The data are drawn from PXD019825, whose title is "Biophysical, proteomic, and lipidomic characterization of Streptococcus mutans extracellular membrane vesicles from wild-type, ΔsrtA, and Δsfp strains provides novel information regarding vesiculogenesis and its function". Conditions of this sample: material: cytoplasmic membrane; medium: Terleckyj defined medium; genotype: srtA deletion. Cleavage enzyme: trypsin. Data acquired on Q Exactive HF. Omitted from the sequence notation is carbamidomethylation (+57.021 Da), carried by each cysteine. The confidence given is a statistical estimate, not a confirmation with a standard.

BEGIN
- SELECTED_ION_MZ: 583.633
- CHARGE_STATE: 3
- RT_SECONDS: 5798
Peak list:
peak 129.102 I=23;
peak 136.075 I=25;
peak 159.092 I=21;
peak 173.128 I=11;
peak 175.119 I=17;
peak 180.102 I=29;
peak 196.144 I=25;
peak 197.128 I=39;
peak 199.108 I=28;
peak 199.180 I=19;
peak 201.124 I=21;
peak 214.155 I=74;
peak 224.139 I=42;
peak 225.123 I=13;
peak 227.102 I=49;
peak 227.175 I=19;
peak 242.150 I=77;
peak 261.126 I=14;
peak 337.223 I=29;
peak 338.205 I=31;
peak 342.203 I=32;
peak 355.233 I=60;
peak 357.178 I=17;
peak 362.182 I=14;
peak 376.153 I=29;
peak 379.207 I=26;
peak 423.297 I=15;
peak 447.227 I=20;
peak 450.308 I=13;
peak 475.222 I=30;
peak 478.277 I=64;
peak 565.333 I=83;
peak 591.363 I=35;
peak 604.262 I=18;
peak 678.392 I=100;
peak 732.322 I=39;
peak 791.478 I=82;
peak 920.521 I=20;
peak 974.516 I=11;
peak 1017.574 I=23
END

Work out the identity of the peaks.
y_6 at 678.392, y_7 at 791.478, y_4 at 478.277, b_2-CH4SO at 197.128, b_6 at 732.322, y_5 at 591.363, b_4 at 475.222, b_3 at 376.153, y_3 at 379.207, y_9 at 1017.574, y_8 at 920.521, a_4 at 447.227, b_5 at 604.262, y_1 at 175.119, int. VEQ at 357.178, y_3-NH3 at 362.182, b_2 at 261.126

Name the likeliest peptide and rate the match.
- LM(+15.99)DVEQPELSIVFGR | 0.99

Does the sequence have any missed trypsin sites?
None.

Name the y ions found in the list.
y1, y3, y4, y5, y6, y7, y8 and y9.